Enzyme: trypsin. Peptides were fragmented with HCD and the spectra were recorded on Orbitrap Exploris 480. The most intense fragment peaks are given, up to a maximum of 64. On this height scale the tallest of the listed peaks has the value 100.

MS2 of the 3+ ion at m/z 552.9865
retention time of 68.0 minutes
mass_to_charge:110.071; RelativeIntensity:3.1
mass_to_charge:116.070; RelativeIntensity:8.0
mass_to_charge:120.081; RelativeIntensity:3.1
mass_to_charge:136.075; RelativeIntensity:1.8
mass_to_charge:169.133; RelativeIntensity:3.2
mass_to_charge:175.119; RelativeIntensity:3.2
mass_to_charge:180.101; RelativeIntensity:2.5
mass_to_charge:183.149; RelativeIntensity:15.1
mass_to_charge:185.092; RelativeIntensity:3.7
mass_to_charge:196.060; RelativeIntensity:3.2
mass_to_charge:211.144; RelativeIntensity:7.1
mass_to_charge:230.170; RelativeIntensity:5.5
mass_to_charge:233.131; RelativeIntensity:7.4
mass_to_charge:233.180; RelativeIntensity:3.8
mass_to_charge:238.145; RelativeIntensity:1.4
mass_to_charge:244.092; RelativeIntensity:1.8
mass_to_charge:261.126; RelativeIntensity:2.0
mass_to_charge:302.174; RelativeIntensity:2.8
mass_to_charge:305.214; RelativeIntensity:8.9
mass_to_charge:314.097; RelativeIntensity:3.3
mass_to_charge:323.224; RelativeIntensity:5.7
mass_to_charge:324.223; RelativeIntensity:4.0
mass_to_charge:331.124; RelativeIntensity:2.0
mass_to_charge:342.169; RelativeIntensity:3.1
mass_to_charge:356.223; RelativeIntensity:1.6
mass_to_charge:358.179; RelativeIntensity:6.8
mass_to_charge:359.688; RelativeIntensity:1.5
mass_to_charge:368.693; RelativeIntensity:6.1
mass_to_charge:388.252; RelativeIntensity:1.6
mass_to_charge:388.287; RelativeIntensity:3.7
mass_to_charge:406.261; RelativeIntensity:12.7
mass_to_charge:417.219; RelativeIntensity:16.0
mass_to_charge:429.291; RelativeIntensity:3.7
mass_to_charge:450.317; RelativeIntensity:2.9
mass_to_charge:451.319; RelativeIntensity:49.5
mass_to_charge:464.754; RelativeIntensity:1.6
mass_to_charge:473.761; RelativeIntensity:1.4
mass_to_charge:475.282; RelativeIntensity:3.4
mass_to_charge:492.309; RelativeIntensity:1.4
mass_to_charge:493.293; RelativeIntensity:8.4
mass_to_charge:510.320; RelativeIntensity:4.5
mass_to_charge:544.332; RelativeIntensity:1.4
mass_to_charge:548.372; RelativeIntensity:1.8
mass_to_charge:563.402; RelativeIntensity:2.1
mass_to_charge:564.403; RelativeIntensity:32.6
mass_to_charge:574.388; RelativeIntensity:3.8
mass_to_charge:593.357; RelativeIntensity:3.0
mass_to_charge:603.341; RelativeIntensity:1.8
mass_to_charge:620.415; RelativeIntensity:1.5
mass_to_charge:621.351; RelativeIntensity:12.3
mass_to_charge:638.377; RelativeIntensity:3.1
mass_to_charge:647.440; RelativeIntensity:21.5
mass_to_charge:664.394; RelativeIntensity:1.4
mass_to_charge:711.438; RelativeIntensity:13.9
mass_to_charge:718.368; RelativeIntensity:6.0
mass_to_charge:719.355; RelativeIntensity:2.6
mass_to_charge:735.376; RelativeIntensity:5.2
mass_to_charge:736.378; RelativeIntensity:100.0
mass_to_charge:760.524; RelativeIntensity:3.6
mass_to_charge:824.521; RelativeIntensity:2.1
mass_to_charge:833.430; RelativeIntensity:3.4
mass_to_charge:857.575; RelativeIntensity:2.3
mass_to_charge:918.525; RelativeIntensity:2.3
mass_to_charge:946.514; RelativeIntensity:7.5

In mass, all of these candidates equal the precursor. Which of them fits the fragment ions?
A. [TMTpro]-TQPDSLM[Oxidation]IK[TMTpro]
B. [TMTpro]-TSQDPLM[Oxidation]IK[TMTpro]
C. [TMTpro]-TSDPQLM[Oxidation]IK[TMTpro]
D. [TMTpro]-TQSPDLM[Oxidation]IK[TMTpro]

Result: B, [TMTpro]-TSQDPLM[Oxidation]IK[TMTpro]. Compare the matched b and y ions: 8 for A, 11 for B, 9 for C and 9 for D.

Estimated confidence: very high
Annotation: y1 at 451.319 | y2 at 564.403 | y3 at 711.438 | y3^2+ at 356.223 | y4 at 824.521 | b1 at 406.261 | b2 at 493.293 | b3 at 621.351 | b4 at 736.378 | b5 at 833.430 | b6 at 946.514 | y3-64 at 647.440 | y3-64^2+ at 324.223 | y4-64 at 760.524 | y5-64 at 857.575 | b2-18 at 475.282 | b3-18 at 603.341 | b4-18 at 718.368 | b4-17 at 719.355 | a3 at 593.357 | a6 at 918.525 | int(PL-28) at 183.149 | int(PL) at 211.144 | int(LM[Oxidation]-28) at 233.131 | int(QD) at 244.092 | int(LM[Oxidation]) at 261.126 | int(SQD) at 331.124 | int(PLM[Oxidation]) at 358.179 | tag ion at 305.214